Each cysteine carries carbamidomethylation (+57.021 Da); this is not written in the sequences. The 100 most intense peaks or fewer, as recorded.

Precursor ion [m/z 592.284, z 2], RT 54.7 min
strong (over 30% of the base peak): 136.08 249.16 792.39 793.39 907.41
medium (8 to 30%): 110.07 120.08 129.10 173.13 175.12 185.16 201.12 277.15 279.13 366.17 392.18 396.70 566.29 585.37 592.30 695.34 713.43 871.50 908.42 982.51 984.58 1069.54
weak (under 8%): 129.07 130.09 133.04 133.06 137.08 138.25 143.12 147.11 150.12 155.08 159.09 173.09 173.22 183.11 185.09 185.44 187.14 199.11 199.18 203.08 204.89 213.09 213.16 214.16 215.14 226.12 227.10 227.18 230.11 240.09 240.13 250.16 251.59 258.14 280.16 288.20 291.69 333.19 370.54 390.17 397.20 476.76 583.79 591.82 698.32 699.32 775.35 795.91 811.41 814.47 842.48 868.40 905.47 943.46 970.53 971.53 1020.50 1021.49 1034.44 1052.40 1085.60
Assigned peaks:
175.12  y1 +R
566.29  y4 +YID
695.34  y5 +E
792.39  y6 +P
396.70  y6++
907.41  y7 +D
1020.50  y8 +L
277.15  b2 +YL
392.18  b3 +D
249.16  a2
185.09  internal-DP-CO
199.11  internal-PE-CO
213.09  internal-DP
227.10  internal-PE
390.17  internal-PEY
136.08  imm. Y
137.08  imm. Y M+1
250.16  a2 M+1
397.20  y6++ M+1
793.39  y6 M+1
908.42  y7 M+1
Peptide call: YLDPEYIDR
Estimated confidence: confident, 99%
PTMs: none
Bond coverage: 6 of 8
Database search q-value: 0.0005
Residues whose order the peaks leave open: Y6-D8
Probably co-isolated: VTLGTQPTVLR (2+), giving b2 201.12, y2 288.20, y5 585.37, y6 713.43, y7 814.47, y8 871.50, y9 984.58

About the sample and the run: The sample analysed here came from Homo sapiens. Experimental condition: material: retinal pigment epithelium, organelle-enriched fraction; clinical group: early AMD (Minnesota Grading System stage 2). For digestion, trypsin was used. Measurements were performed with Orbitrap Fusion Lumos as the instrument.